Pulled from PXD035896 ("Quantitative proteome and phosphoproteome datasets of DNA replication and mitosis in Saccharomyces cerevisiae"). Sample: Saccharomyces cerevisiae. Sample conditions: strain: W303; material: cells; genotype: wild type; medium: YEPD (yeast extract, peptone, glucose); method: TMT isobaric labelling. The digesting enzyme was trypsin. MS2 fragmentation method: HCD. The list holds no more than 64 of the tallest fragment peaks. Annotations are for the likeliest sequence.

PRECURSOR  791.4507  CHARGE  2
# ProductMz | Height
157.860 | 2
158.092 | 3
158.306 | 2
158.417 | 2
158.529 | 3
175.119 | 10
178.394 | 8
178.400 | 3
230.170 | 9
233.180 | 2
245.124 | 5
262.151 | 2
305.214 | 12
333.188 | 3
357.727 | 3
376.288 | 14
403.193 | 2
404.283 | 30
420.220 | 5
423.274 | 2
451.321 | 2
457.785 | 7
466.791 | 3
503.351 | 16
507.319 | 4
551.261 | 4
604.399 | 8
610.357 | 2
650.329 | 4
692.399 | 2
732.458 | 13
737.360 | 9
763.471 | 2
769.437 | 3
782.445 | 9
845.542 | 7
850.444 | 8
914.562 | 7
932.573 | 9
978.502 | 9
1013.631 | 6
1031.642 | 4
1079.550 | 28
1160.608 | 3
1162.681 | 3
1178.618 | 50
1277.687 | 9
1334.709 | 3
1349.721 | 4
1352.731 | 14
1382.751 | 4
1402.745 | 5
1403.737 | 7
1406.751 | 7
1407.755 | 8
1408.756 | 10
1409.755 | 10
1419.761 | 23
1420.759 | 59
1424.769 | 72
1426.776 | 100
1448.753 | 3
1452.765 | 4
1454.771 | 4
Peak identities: 175.119 -> y1, 262.151 -> y2, 333.188 -> y3, 420.220 -> y4, 551.261 -> y5, 650.329 -> y6, 737.360 -> y7, 850.444 -> y8, 978.502 -> y9, 1079.550 -> y10, 1178.618 -> y11, 404.283 -> b1, 503.351 -> b2, 604.399 -> b3, 732.458 -> b4, 845.542 -> b5, 932.573 -> b6, 1031.642 -> b7, 1162.681 -> b8, 158.092 -> y1-NH3, 245.124 -> y2-NH3, 403.193 -> y4-NH3, 1160.608 -> y11-H2O, 914.562 -> b6-H2O, 1013.631 -> b7-H2O, 376.288 -> a1, 782.445 -> p-H2O^2, 305.214 -> cleaved tag
Sequences that fit:
1. (tmtpro)-VVTQLSVMSASR, almost certain, 99%
Calculated monoisotopic mass: 1580.8881 Da
Precursor mass error: -0.8 ppm
Share of listed intensity explained: 41%
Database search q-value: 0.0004
Protein match: Large ribosomal subunit protein mL40 (MRPL28, P36527)
Position in protein: 42-53
Protein's organism: Saccharomyces cerevisiae